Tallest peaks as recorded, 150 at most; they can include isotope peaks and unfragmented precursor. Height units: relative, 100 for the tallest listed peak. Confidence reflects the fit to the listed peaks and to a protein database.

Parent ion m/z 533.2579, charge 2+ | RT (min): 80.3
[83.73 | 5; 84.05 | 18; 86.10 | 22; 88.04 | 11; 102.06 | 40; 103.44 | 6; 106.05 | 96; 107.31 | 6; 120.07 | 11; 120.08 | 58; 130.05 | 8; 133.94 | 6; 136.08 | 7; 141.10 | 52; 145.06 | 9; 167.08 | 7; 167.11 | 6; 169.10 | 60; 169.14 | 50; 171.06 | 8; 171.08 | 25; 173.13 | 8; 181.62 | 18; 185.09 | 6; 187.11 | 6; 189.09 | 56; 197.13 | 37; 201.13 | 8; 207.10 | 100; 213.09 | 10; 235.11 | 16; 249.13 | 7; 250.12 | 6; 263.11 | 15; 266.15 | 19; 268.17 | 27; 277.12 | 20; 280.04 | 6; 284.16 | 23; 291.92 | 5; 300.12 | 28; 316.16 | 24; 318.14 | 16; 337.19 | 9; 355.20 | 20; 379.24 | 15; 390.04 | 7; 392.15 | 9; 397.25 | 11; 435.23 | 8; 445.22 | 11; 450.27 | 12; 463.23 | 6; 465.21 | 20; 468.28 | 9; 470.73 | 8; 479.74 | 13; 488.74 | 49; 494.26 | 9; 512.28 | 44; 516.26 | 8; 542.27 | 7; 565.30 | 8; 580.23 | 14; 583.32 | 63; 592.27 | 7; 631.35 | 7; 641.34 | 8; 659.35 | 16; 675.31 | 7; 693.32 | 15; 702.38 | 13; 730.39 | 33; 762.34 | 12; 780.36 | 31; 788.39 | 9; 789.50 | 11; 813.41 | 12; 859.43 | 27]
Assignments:
* 84.05 = imm E-H2O
* 86.10 = imm L/I
* 88.04 = y1-H2O+
* 102.06 = imm E
* 106.05 = y1+
* 120.08 = imm F
* 141.10 = a2+
* 169.10 = b2+
* 169.14 = int. PV-CO
* 173.13 = int. SL-CO
* 187.11 = int. VS
* 189.09 = y2-H2O+
* 197.13 = int. PV
* 201.13 = int. SL
* 207.10 = y2+
* 235.11 = int. DF-CO
* 249.13 = int. FE-CO
* 263.11 = int. DF
* 266.15 = int. PVS-H2O
* 268.17 = b3+
* 277.12 = int. FE
* 284.16 = int. PVS
* 316.16 = int. SLD
* 318.14 = y3-H2O+
* 337.19 = b4-H2O+
* 355.20 = b4+
* 392.15 = int. DFE
* 397.25 = int. PVSL
* 450.27 = b5-H2O+
* 463.23 = int. SLDF
* 465.21 = y4-H2O+
* 468.28 = b5+
* 512.28 = int. PVSLD
* 565.30 = b6-H2O+
* 580.23 = y5-H2O+
* 583.32 = b6+
* 659.35 = int. PVSLDF
* 693.32 = y6-H2O+
* 730.39 = b7+
* 780.36 = y7-H2O+
* 859.43 = b8+
ID: APVSLDFETS (high)
Modifications: none
Theoretical neutral mass: 1064.5026 Da
Mass error: -1.3 ppm
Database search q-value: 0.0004
Protein match: Ketol-acid reductoisomerase, chloroplastic (At3g58610, Q05758)
Location: 76-85
Protein's organism: Arabidopsis thaliana

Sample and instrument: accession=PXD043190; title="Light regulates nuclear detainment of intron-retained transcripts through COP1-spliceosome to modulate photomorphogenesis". Origin (species): Arabidopsis thaliana. Recorded for this sample: genotype: DCS2 overexpression (YFP tag); treatment: immunoprecipitation bait DCS2 (YFP tag). Cleaved with trypsin. The peptide ions were fragmented by HCD; the mass spectrometer was Orbitrap Fusion.